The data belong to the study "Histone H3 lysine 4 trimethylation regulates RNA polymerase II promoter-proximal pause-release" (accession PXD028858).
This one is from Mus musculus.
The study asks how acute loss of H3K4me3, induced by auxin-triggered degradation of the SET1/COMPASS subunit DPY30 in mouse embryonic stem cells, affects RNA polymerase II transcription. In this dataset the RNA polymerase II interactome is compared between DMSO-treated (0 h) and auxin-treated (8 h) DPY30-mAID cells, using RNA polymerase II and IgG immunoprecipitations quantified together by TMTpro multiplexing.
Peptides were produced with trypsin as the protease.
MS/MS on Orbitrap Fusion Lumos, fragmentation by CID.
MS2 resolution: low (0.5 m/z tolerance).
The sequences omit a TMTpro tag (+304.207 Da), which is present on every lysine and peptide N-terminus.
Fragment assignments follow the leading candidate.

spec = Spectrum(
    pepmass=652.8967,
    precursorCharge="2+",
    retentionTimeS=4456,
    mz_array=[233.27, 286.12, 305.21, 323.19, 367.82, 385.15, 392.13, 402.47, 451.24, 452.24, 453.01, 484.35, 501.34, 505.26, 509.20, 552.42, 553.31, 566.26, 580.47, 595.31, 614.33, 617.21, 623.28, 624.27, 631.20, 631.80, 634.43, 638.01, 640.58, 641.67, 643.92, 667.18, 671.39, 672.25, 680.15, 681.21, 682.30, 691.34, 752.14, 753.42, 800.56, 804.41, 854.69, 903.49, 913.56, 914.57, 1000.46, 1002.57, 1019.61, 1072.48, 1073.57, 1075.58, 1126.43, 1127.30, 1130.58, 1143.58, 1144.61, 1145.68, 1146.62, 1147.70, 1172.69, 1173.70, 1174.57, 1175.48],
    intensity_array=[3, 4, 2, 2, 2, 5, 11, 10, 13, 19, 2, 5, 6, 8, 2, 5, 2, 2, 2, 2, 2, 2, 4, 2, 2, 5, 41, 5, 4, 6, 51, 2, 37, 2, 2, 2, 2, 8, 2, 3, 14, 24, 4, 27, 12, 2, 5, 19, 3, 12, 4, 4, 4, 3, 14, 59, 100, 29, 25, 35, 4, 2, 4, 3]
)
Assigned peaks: precursor-H2O²⁺ at 643.92; b3 at 634.43; y6 at 671.39; b6 at 903.49; b5 at 804.41; b7 at 1002.57; b8 at 1130.58; y7 at 800.56; y8 at 913.56; b1 at 392.13; y3 at 402.47; b2 at 505.26; b4 at 691.34; y4 at 501.34; y3-NH3 at 385.15; y2-NH3 at 286.12; y5 at 614.33; y8 iso1 at 914.57; y6 iso1 at 672.25
Ranking:
* SLEGIVVQR: secure
Elemental formula: C51[13C]7H102N14[15N]2O17; Theoretical neutral mass: 1303.7784 Da; Intensity explained: 42%; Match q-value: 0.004; Organism: Mus musculus; Observed mass: 1303.779 Da